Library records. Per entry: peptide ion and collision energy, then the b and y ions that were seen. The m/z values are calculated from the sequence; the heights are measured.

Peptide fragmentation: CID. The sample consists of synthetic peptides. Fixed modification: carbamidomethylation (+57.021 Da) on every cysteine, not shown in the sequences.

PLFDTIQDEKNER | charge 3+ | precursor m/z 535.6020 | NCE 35
175.119 1 y1
211.144 5 b2
273.653 1 y4 2+
304.162 1 y2
338.175 2 y5 2+
358.213 1 b3
395.688 1 y6 2+
418.204 2 y3
459.717 2 y7 2+
473.239 2 b4
516.259 2 y8 2+
546.299 1 y4
566.783 8 y9 2+
574.287 1 b5
624.297 11 y10 2+
651.322 1 b11 2+
675.342 1 y5
687.371 1 b6
697.831 100 y11 2+
715.844 1 b12 2+
754.373 20 y12 2+
790.369 2 y6
815.430 1 b7
918.428 1 y7
930.457 2 b8
1031.512 1 y8
1059.499 1 b9
1132.559 1 y9
1187.594 1 b10
1247.586 1 y10

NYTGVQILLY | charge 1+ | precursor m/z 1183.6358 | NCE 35
379.161 1 b3
408.249 1 y3
436.183 1 b4
521.333 1 y4
535.251 2 b5
649.392 5 y5
663.310 5 b6
748.460 2 y6
776.394 26 b7
805.482 1 y7
889.478 42 b8
906.529 6 y8
1002.562 100 b9
1069.593 1 y9

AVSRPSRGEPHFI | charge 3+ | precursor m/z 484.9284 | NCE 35
171.113 1 b2
256.153 1 b5 2+
257.145 1 y4 2+
258.145 1 b3
279.170 11 y2
377.720 3 b7 2+
406.230 1 b8 2+
414.246 1 b4
416.229 1 y3
428.227 5 y7 2+
470.752 36 b9 2+
511.299 1 b5
513.282 6 y4
519.278 4 b10 2+
520.270 1 y9 2+
587.807 100 b11 2+
598.320 1 y10 2+
598.331 1 b6
641.836 3 y11 2+
642.325 3 y5
661.342 8 b12 2+
691.370 1 y12 2+
699.346 1 y6
754.432 1 b7
811.453 1 b8
855.447 1 y7
940.496 1 b9
942.479 1 y8
1037.549 1 b10
1039.532 1 y9

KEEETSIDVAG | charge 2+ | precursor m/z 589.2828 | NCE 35
246.145 2 y3
258.145 1 b2
309.142 1 b5 2+
361.172 8 y4
387.187 2 b3
409.201 1 b7 2+
466.714 9 b8 2+
474.256 4 y5
516.230 68 b4
516.248 68 b9 2+
551.767 100 b10 2+
561.288 11 y6
617.278 11 b5
662.336 4 y7
704.310 4 b6
791.378 2 y8
817.394 23 b7
920.421 3 y9
932.421 20 b8
1031.489 49 b9
1049.463 3 y10
1102.526 1 b10

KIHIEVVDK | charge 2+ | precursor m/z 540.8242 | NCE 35
242.186 10 b2
262.140 17 y2
295.163 1 y5 2+
311.190 1 b5 2+
361.208 16 y3
379.245 17 b3
410.258 4 b7 2+
420.235 91 y7 2+
460.277 17 y4
467.771 6 b8 2+
476.777 50 y8 2+
492.329 14 b4
589.319 30 y5
621.372 12 b5
702.403 55 y6
720.440 10 b6
819.509 27 b7
839.462 100 y7
934.536 41 b8
952.546 47 y8